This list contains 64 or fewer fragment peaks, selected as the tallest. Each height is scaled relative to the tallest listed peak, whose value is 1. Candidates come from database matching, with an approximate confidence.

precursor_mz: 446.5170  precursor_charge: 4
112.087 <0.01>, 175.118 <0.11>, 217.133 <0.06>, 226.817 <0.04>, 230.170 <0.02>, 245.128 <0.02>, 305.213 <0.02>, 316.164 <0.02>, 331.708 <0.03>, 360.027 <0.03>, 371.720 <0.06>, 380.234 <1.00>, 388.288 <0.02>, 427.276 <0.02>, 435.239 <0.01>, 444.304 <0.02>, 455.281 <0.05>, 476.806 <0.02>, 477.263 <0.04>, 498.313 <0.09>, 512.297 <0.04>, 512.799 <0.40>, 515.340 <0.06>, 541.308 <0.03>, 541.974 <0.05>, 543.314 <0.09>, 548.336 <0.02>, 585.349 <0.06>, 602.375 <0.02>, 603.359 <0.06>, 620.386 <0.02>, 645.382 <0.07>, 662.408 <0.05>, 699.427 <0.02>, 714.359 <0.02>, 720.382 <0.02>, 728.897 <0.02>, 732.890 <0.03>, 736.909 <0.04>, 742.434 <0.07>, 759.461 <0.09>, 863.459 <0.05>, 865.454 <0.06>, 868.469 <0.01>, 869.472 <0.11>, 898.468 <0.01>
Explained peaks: y1 +R = 175.118 | y3 +LR = 444.304 | y4 +A = 515.340 | y5 +F = 662.408 | y5++ = 331.708 | y6 +P = 759.461 | y6++ = 380.234 | b2 +[+304.2071]-GD = 477.263 | b3++ +K[+304.2071] = 455.281 | b4++ +D = 512.799 | y3-NH3 = 427.276 | y4-NH3 = 498.313 | y5-NH3 = 645.382 | y6-NH3 = 742.434 | y6-NH3++ = 371.720 | int(PF-CO) = 217.133 | int(PF) = 245.128 | int(PFA) = 316.164 | int(DK[+304.2071]) = 548.336 | int(PFALR) = 585.349 | Imm-R-NH3 = 112.087 | cleaved tag = 305.213
Shortlist:
* [+304.2071]-GDK[+304.2071]DPFALRR, firm, 99%
Mods: a TMTpro tag on the N-terminus and a TMTpro tag on K3; Elemental formula: C67[13C]14H133N19[15N]4O21; Error: -0.5 ppm; Matched intensity: 73%

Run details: The sample was digested using trypsin. Acquired on Orbitrap Fusion Lumos.